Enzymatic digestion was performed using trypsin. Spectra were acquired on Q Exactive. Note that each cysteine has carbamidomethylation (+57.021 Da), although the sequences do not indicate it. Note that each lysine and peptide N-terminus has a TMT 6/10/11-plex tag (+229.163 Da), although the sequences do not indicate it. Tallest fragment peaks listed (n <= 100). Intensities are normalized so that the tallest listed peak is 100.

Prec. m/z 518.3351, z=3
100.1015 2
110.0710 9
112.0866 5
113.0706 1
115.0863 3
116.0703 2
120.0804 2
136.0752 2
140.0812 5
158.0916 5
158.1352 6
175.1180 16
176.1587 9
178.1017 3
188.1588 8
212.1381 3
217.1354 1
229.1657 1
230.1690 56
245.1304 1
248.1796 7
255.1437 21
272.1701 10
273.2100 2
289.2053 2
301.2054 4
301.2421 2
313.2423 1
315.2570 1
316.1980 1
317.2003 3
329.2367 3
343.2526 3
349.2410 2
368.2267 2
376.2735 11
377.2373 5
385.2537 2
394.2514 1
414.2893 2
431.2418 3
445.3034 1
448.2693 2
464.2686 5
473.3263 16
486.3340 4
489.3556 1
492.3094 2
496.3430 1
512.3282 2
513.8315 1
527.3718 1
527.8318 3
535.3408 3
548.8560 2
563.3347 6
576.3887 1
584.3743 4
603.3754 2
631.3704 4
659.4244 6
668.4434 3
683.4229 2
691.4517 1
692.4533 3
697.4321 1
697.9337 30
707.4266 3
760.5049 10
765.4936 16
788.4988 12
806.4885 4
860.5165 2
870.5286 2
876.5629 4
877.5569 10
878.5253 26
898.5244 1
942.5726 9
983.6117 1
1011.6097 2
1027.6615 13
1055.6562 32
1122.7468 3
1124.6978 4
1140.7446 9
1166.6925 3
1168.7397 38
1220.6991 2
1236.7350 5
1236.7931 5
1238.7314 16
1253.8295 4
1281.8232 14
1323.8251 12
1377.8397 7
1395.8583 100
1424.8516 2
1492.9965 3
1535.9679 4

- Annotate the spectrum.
  175.12	y(1) +R
272.17	y(2) +P
385.25	y(3) +L
668.44	y(6) +GLL
765.49	y(7) +P
1122.75	y(8) +K
1236.79	y(9) +N
317.20	b(1) +S
431.24	b(2) +N
788.50	b(3) +K
942.57	b(5) +PG
1055.66	b(6) +L
1168.74	b(7) +L
1281.82	b(8) +L
158.09	y(1)-NH3
255.14	y(2)-NH3
368.23	y(3)-NH3
289.21	a(1)
760.50	a(3)
1027.66	a(6)
1140.74	a(7)
1253.83	a(8)
512.33	p-H2O^3
112.09	imm(R-NH3)
230.17	cleaved tag

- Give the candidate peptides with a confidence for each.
  #1 SNKPGLLLPR (prob. 0.99)